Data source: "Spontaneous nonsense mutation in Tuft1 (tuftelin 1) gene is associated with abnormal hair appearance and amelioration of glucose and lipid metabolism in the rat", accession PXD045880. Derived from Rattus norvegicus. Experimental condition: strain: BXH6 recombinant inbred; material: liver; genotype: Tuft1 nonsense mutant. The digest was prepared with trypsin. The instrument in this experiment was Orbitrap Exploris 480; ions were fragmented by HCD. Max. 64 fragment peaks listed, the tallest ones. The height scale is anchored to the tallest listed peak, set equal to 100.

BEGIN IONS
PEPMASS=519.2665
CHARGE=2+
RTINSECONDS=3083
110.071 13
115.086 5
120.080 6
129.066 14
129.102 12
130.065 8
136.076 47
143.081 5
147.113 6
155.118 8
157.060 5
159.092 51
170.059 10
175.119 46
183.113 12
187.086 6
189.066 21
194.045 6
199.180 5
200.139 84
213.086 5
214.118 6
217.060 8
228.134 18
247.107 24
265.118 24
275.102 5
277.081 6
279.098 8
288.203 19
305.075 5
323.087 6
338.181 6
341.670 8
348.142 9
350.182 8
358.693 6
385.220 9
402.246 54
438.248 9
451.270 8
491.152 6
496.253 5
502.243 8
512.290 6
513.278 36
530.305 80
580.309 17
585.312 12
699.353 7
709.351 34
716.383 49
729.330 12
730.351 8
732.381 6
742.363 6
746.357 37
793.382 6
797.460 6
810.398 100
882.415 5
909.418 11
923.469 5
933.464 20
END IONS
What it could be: {"NLTEELYR": "very strong"}
Mods: none | Molecular formula: C45H72N12O16 | Explained intensity: 33% | Bond coverage: 6 of 7 | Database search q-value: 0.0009 | Order taken from the database: N1-L2
Annotation: 810.398: y(6); 200.139: a(2); 136.076: Imm-Y; 175.119: y(1); 709.351: y(5); 228.134: b(2); 580.309: y(4); 451.270: y(3); 338.181: y(2)